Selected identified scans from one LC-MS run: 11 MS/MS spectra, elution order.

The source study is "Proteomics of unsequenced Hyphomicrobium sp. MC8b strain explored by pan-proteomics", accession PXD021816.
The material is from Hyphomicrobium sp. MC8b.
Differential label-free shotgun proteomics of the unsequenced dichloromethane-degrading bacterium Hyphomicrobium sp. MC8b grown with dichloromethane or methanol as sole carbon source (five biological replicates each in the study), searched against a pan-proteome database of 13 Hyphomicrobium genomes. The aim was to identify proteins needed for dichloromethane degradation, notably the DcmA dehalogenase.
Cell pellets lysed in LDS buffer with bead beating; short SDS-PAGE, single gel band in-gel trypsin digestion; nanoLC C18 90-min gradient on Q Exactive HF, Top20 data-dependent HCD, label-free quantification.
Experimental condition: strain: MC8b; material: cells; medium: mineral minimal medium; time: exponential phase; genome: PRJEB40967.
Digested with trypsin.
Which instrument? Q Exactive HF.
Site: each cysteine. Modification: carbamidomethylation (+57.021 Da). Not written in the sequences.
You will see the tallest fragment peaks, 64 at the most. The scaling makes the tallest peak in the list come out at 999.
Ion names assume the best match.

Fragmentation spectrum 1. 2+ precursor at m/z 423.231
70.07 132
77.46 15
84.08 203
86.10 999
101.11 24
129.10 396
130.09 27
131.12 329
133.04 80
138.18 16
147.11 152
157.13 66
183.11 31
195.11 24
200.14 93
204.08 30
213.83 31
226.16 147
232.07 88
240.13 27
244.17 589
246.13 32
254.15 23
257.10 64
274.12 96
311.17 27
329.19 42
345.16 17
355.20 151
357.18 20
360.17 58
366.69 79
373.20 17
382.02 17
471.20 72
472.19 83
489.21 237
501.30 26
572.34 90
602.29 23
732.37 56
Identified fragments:
70.07 Imm-P
84.08 Imm-K-NH3
86.10 Imm-L/I
101.11 Imm-K
129.10 y(1)-H2O
130.09 y(1)-NH3
133.04 Imm-C(cam)
147.11 y(1)
200.14 internal-AK
204.08 internal-CA-CO
226.16 y(2)-H2O
232.07 internal-CA
244.17 y(2)
246.13 a(2)
274.12 b(2)
345.16 b(3)
355.20 y(3)-H2O
360.17 internal-CAK
366.69 y(6)++
373.20 y(3)
489.21 internal-CAKE
501.30 y(4)
572.34 y(5)
602.29 b(5)
732.37 y(6)
Assignment: LCAKEPK
Match confidence: very strong, 99%
Not ruled out: n/a

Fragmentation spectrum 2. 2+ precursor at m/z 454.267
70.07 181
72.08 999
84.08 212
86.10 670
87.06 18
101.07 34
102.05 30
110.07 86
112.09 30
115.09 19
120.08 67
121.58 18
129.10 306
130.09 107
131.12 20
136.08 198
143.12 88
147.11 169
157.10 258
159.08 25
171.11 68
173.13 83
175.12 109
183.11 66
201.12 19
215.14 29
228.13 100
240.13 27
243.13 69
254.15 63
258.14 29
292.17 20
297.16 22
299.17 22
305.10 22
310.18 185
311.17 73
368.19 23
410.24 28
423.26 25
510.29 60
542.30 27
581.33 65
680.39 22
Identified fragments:
72.08 Imm-V
84.08 Imm-K-NH3
86.10 Imm-L/I
129.10 a(2)
130.09 y(1)-NH3
136.08 Imm-Y
143.12 internal-AV-CO
147.11 y(1)
157.10 b(2)
159.08 internal-AS
171.11 internal-AV
173.13 internal-SI-CO
183.11 internal-SI-H2O
201.12 internal-SI
228.13 b(3)
240.13 internal-VAS-H2O
258.14 internal-VAS
292.17 y(2)-H2O
299.17 internal-GAVA
310.18 y(2)
423.26 y(3)
510.29 y(4)
581.33 y(5)
680.39 y(6)
Assignment: VGAVASIYK
Match confidence: very strong, 99%
Not ruled out: n/a

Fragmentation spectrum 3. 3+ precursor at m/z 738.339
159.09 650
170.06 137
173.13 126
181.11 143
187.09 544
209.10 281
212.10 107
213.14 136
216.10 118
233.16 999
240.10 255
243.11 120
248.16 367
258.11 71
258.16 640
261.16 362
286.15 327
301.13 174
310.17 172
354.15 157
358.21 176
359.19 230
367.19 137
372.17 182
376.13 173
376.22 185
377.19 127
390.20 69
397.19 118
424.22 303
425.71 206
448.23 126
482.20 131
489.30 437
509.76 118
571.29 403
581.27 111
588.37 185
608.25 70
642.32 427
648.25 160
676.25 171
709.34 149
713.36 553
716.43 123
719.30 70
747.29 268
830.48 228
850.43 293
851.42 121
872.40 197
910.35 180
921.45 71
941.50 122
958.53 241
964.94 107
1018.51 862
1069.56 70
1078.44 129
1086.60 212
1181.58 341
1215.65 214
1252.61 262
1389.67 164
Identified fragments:
159.09 Imm-W
258.16 a(2)
286.15 b(2)
310.17 y(2)
367.19 y(3)
372.17 internal-YHA
376.13 internal-TNC
377.19 internal-PAHA
424.22 y(4)
425.71 y(8)++
448.23 internal-PAHAA
509.76 y(10)++
571.29 y(5)
642.32 y(6)
713.36 y(7)
850.43 y(8)
921.45 y(9)
1018.51 y(10)
1181.58 y(11)
1252.61 y(12)
1389.67 y(13)
Assignment: VWTNCYHAYPAHAAFGGYK
Match confidence: very strong, 98%
Not ruled out: n/a
Apparently also in the isolation window: FLEQQNQVLQTK (2+, m/z 738.40): y(2) 248.16, b(2) 261.16, y(3) 376.22, b(3) 390.20, y(4) 489.30, y(5) 588.37, y(6) 716.43, y(8) 958.53

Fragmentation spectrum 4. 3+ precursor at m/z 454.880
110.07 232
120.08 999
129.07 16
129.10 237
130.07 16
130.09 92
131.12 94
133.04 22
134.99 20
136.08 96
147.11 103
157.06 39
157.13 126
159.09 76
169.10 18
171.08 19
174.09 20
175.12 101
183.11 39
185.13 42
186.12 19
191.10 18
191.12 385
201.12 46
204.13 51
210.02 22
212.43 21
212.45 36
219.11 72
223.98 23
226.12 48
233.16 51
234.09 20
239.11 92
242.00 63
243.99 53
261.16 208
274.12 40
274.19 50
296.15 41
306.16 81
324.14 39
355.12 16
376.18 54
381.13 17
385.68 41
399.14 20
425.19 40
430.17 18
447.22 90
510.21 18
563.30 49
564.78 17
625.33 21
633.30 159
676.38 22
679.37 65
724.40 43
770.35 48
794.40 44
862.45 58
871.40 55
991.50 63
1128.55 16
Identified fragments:
110.07 Imm-H
120.08 Imm-F
129.10 y(1)-H2O
130.09 y(1)-NH3
133.04 Imm-C(cam)
147.11 y(1)
159.09 Imm-W
186.12 y(2)-H2O
191.12 a(2)
204.13 y(2)
219.11 b(2)
239.11 internal-TH
261.16 y(3)
274.12 internal-LC
296.15 internal-HW-CO
324.14 internal-HW
376.18 y(4)
381.13 internal-CTH-H2O
385.68 y(7)++
399.14 internal-CTH
425.19 internal-THW
430.17 internal-WADG
447.22 y(5)
510.21 internal-HWAD
633.30 y(6)
770.35 y(7)
871.40 y(8)
Assignment: AFLCTHWADGGK
Match confidence: very strong, 99%
Not ruled out: n/a

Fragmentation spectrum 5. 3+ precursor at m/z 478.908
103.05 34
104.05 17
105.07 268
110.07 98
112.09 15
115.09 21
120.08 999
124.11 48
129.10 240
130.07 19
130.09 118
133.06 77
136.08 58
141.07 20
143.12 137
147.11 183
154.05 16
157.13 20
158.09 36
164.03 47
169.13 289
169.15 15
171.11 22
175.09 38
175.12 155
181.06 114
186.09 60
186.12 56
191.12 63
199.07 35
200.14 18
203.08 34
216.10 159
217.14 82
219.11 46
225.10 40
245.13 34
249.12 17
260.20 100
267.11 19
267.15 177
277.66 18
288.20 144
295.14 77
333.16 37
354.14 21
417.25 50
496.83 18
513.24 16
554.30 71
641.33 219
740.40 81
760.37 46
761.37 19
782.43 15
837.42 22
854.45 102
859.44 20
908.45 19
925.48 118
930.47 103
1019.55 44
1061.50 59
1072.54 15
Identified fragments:
110.07 Imm-H
112.09 Imm-R-NH3
120.08 Imm-F
158.09 y(1)-NH3
175.12 y(1)
186.09 internal-AN
191.12 internal-FA-CO
199.07 b(2)-NH3
216.10 b(2)
219.11 internal-FA
225.10 internal-SH
267.11 internal-HE
267.15 internal-FF-CO
277.66 y(4)++
288.20 y(2)
295.14 internal-FF
333.16 internal-FAN
354.14 internal-SHE
417.25 y(3)
554.30 y(4)
641.33 y(5)
740.40 y(6)
837.42 y(7)-NH3
854.45 y(7)
908.45 y(8)-NH3
925.48 y(8)
1072.54 y(9)
Assignment: SQFFANVSHELR
Match confidence: very strong, 99%
Not ruled out: n/a

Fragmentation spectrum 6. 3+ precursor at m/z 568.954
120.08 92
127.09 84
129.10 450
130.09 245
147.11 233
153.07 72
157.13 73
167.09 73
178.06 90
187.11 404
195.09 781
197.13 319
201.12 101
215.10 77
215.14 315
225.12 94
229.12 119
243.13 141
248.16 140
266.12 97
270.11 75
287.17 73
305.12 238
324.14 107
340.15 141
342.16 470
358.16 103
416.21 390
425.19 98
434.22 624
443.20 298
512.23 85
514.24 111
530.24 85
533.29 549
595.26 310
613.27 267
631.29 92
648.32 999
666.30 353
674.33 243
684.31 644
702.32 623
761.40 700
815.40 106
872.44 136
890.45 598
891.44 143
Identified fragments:
120.08 Imm-F
129.10 y(1)-H2O
130.09 y(1)-NH3
147.11 y(1)
167.09 a(2)
187.11 internal-DV-CO
195.09 b(2)
201.12 internal-LD-CO
215.10 internal-DV
215.14 internal-IE-CO
225.12 internal-IE-H2O
229.12 internal-LD
243.13 internal-IE
248.16 y(2)
287.17 y(3)-H2O
324.14 b(3)-H2O
342.16 b(3)
416.21 y(4)-H2O
425.19 b(4)-H2O
434.22 y(4)
443.20 b(4)
512.23 b(5)-H2O
530.24 b(5)
533.29 y(5)
613.27 b(6)-H2O
631.29 b(6)
648.32 y(6)
674.33 a(7)
684.31 b(7)-H2O
702.32 b(7)
761.40 y(7)
815.40 b(8)
872.44 y(8)-H2O
890.45 y(8)
Assignment: GHFTSTAIELDVEGTK
Match confidence: very strong, 99%
Not ruled out: n/a

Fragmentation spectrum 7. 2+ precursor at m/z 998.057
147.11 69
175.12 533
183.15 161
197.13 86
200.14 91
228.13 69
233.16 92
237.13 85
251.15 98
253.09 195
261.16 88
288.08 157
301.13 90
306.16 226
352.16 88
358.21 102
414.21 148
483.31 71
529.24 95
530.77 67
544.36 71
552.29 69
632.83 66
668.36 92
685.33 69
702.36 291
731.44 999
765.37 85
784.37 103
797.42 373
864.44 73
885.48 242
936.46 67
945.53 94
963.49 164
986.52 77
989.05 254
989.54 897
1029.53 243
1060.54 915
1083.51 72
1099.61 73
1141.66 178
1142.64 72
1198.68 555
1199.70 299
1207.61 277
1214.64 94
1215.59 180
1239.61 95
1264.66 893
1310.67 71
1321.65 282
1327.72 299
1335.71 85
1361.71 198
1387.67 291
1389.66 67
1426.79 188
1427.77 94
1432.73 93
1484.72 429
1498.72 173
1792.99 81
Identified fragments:
175.12 y(1)
197.13 internal-PV
200.14 a(2)
228.13 b(2)
552.29 b(5)-NH3
632.83 b(12)++
668.36 b(13)++
731.44 y(7)
797.42 b(7)
945.53 y(9)
989.05 prec-H2O++
989.54 prec-NH3++
1141.66 y(11)
1198.68 y(12)
1264.66 b(12)
1327.72 y(13)
1335.71 b(13)
1426.79 y(14)
Assignment: NLANRVEGPVVDALVSSVR
Match confidence: very strong, 99%
Not ruled out: n/a
Apparently also in the isolation window: FLLHYNFPPYSVGEVGR (2+, m/z 998.01): b(2) 261.16, y(9) 963.49, y(10) 1060.54, y(11) 1207.61, y(12) 1321.65, y(13) 1484.72

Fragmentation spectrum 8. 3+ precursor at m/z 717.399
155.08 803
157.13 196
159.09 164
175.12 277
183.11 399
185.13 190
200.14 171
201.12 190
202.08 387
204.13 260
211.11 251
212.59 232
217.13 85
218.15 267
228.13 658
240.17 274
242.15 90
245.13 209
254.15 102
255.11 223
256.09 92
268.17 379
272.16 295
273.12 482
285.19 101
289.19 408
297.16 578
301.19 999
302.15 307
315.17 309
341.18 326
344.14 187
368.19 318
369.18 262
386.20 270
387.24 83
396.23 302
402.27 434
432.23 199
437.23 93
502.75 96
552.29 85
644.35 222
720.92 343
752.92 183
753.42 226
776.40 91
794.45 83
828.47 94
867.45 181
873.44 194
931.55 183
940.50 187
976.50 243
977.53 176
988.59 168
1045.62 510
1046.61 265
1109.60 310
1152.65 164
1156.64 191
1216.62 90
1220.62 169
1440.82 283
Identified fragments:
200.14 a(2)
201.12 y(2)-NH3
211.11 b(2)-NH3
218.15 y(2)
228.13 b(2)
255.11 internal-NSA-H2O
268.17 internal-PGI
272.16 y(3)-NH3
273.12 internal-NSA
289.19 y(3)
297.16 b(3)-H2O
302.15 internal-FPG
315.17 b(3)
368.19 b(4)-H2O
369.18 b(4)-NH3
386.20 b(4)
396.23 internal-PGIQ
402.27 y(4)
720.92 y(15)-CH4SO++
752.92 y(15)++
753.42 y(15)++ isotope
988.59 y(10)-CH4SO
1045.62 y(11)-CH4SO
1109.60 y(11)
Assignment: INSAIFPGIQGGPLM(ox)HVIAAK
Match confidence: strong, 90%
Not ruled out: n/a

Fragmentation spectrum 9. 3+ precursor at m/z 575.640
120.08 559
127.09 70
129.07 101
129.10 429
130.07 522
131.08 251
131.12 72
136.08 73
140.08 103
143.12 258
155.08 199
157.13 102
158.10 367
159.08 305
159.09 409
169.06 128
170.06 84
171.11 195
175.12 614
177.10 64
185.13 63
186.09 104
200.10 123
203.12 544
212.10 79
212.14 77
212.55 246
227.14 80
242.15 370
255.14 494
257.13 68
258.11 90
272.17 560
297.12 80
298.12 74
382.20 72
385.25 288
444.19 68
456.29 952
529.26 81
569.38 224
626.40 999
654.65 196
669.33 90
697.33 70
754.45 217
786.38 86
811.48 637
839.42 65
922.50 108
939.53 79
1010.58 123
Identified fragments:
131.08 a(2)
143.12 internal-GL-CO
157.13 internal-AL-CO
159.08 b(2)
159.09 Imm-W
171.11 internal-GL
175.12 y(1)
185.13 internal-AL
186.09 internal-QG
200.10 internal-AQ
242.15 internal-LQ
255.14 y(2)-NH3
257.13 internal-AQG
258.11 internal-QE
272.17 y(2)
382.20 b(4)-H2O
385.25 y(3)
444.19 internal-QEW
456.29 y(4)
529.26 b(5)
569.38 y(5)
626.40 y(6)
697.33 b(6)-H2O
754.45 y(7)
786.38 b(7)
811.48 y(8)
922.50 y(9)-NH3
939.53 y(9)
1010.58 y(10)
Assignment: SALQEWAQGQGLALPR
Match confidence: very strong, 99%
Not ruled out: n/a

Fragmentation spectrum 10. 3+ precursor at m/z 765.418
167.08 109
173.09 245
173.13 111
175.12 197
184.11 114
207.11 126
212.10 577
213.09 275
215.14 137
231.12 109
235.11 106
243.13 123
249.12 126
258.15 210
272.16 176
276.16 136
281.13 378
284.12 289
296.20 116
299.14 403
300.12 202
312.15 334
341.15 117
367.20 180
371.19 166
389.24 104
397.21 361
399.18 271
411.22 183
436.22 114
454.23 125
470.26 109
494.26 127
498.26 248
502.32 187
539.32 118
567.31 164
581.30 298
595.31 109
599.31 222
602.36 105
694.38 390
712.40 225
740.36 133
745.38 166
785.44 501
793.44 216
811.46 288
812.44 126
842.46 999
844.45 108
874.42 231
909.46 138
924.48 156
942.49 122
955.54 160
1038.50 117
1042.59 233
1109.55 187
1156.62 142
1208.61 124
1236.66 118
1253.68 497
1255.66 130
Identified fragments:
167.08 b(2)-H2O
184.11 internal-PN-CO
212.10 internal-PN
213.09 internal-PD
215.14 internal-TI
231.12 internal-VM
243.13 internal-EL
258.15 y(2)-H2O
276.16 y(2)
281.13 internal-PNS-H2O
284.12 internal-PGE
299.14 internal-PNS
300.12 b(3)
312.15 internal-PDV
341.15 internal-GPGE
371.19 a(4)
389.24 y(3)
397.21 internal-PGEL
399.18 b(4)
411.22 internal-PDVV
470.26 a(5)
498.26 b(5)
502.32 y(4)
581.30 b(6)-H2O
599.31 b(6)
694.38 b(7)-H2O
712.40 b(7)
785.44 y(7)
793.44 b(8)-H2O
811.46 b(8)
842.46 y(8)
924.48 b(9)-H2O
942.49 b(9)
955.54 y(9)
1042.59 y(10)
1156.62 y(11)
1236.66 y(12)-NH3
1253.68 y(12)
Assignment: SPDVVTIVMVPNSLGPGELIEK
Match confidence: very strong, 99%
Not ruled out: n/a

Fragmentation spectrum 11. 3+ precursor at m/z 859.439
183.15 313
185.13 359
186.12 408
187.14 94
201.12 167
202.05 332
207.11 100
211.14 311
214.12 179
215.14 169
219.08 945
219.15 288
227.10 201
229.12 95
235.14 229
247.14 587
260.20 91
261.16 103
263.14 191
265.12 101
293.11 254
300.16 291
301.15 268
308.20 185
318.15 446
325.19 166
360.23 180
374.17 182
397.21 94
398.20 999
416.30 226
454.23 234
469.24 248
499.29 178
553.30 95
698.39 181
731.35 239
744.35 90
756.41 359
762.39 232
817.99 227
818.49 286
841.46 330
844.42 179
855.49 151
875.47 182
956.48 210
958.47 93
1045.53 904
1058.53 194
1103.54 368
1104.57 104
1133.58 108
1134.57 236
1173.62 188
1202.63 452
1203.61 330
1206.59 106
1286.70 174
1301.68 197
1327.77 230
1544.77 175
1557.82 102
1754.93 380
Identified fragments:
219.08 b(2)
260.20 y(2)
318.15 b(3)
325.19 internal-PLN
416.30 y(3)
454.23 internal-PLNE
553.30 internal-PLNEV
841.46 y(6)
956.48 y(7)
1103.54 y(8)
1202.63 y(9)
1206.59 b(20)-H2O++
1301.68 y(10)
1544.77 y(12)
1754.93 y(14)
Assignment: AM(ox)VVYELPLNEVVFDFYDRLK
Match confidence: very strong, 99%
Not ruled out: n/a